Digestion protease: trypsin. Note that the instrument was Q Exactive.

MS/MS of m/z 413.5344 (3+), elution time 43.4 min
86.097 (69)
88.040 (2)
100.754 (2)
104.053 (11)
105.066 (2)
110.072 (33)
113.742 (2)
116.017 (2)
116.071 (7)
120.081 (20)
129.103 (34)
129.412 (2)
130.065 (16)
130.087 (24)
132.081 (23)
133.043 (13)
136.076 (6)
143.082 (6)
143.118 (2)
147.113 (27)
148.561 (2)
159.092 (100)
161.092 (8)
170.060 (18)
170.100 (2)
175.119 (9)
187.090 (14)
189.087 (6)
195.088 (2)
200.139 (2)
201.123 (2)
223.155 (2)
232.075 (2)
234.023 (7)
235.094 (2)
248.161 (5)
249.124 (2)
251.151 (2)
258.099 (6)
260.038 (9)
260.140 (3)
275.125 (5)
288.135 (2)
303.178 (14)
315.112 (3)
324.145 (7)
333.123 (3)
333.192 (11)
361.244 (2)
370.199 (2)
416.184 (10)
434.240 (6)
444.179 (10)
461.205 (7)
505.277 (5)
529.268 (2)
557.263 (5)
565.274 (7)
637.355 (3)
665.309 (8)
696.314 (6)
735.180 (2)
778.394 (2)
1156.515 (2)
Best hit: WHHIC(+57.02)ATWK (99%)
Chemical formula: C58H79N17O12S; Bonds covered: 7 of 8; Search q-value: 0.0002
Ions assigned: {"86.097": "immonium L/I", "110.072": "immonium H", "129.103": "y1-H2O", "130.087": "y1-NH3", "133.043": "immonium C(cam)", "147.113": "y1", "159.092": "immonium W", "223.155": "internal-HI-CO", "232.075": "internal-C(+57.02)A", "251.151": "internal-HI", "260.140": "internal-TW-CO", "275.125": "internal-HH", "288.135": "internal-TW", "315.112": "internal-C(+57.02)AT-H2O", "324.145": "b2", "333.123": "internal-C(+57.02)AT", "333.192": "y2", "434.240": "y3", "461.205": "b3", "505.277": "y4", "665.309": "y5", "778.394": "y6"}